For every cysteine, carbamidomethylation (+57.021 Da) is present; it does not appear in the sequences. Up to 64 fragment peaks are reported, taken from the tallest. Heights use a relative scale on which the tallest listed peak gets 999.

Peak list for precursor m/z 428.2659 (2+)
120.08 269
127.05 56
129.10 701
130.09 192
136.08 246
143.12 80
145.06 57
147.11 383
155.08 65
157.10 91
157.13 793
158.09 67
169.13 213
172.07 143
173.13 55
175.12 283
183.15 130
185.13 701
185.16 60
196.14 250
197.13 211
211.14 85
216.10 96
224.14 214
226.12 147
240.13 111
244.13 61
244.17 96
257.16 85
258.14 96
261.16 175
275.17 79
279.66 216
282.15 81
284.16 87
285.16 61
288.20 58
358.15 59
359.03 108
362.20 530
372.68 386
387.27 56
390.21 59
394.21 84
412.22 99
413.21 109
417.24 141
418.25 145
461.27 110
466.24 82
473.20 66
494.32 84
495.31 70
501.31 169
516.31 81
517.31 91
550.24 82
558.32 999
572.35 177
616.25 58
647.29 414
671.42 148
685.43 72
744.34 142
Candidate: ALIPVSQK (0.99)
Mods: none
Chemical formula: C39H70N10O11
Mass error: -6.2 ppm
Backbone bonds with an ion: 6 of 7
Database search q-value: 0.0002
Assignments: 129.10 y1-H2O, 130.09 y1-NH3, 147.11 y1, 157.13 a2, 185.13 b2, 257.16 y2-H2O, 258.14 y2-NH3, 275.17 y2, 279.66 y5++, 284.16 int(PVS), 362.20 y3, 412.22 int(PVSQ), 461.27 y4, 558.32 y5

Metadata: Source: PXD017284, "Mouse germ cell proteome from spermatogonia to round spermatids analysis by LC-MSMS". Species of origin: Mus musculus. Sample details: material: male germ cells; fraction: fraction 4. Protease: trypsin. Recorded with HCD fragmentation (instrument: Q Exactive HF).